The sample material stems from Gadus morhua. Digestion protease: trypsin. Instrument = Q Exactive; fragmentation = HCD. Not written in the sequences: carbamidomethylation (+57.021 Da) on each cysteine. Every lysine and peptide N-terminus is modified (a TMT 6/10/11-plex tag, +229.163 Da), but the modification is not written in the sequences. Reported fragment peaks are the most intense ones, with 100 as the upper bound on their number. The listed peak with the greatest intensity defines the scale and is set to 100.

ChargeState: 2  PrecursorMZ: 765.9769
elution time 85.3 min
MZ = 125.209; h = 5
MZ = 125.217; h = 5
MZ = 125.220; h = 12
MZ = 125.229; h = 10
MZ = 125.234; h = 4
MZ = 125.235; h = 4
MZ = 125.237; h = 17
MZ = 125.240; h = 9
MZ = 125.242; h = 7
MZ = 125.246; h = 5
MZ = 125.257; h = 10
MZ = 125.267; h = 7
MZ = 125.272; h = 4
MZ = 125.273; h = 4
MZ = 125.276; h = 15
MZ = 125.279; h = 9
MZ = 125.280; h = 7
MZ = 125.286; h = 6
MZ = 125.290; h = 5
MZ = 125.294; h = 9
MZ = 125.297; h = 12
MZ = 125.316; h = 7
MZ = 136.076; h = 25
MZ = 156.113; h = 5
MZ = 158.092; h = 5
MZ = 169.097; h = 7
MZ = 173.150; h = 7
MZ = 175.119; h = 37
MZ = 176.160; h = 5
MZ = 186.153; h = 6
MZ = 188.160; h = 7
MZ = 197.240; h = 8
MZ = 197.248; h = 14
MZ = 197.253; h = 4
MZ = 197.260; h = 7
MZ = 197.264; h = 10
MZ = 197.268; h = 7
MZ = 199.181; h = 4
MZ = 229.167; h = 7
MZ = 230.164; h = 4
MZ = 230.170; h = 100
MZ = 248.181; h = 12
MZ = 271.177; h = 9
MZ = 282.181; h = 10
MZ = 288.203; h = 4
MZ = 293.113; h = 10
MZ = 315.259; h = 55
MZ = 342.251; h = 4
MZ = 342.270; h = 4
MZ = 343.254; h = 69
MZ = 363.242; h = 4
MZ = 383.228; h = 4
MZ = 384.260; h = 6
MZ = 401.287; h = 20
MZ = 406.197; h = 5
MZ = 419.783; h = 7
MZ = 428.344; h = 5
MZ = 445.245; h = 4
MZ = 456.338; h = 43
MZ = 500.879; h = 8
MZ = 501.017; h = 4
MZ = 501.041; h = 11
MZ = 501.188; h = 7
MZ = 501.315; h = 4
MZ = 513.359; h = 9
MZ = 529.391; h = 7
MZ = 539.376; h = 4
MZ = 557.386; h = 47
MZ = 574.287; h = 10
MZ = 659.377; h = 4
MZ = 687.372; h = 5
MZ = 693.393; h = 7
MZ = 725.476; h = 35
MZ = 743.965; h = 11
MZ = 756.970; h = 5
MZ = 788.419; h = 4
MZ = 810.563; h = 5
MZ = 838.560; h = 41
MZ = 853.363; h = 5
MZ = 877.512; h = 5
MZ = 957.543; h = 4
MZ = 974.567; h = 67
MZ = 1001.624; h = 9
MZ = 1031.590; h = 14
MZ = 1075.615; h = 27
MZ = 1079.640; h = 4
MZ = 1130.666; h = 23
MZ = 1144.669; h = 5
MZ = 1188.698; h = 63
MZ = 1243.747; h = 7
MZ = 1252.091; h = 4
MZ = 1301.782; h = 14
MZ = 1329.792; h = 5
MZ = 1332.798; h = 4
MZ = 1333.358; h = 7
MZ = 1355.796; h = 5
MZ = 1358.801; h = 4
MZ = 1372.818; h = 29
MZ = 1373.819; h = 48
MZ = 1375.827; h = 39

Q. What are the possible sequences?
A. ILTPAIYELLR
Estimated probability: 99%
Other contenders: none found

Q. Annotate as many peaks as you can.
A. 136.076 -> immonium Y; 158.092 -> y1-NH3+; 169.097 -> internal PA; 175.119 -> y1+; 230.170 -> whole tag; 271.177 -> y2-NH3+; 282.181 -> internal PAI; 288.203 -> y2+; 293.113 -> internal YE; 315.259 -> a1+; 343.254 -> b1+; 383.228 -> internal LTPA; 384.260 -> y3-NH3+; 401.287 -> y3+; 406.197 -> internal IYE; 428.344 -> a2+; 445.245 -> internal PAIY; 456.338 -> b2+; 529.391 -> a3+; 539.376 -> b3-H2O+; 557.386 -> b3+; 574.287 -> internal PAIYE; 687.372 -> internal PAIYEL; 693.393 -> y5+; 725.476 -> b5+; 756.970 -> precursor-H2O++; 810.563 -> a6+; 838.560 -> b6+; 877.512 -> y7+; 957.543 -> y8-NH3+; 974.567 -> y8+; 1001.624 -> b7+; 1075.615 -> y9+; 1130.666 -> b8+; 1188.698 -> y10+; 1243.747 -> b9+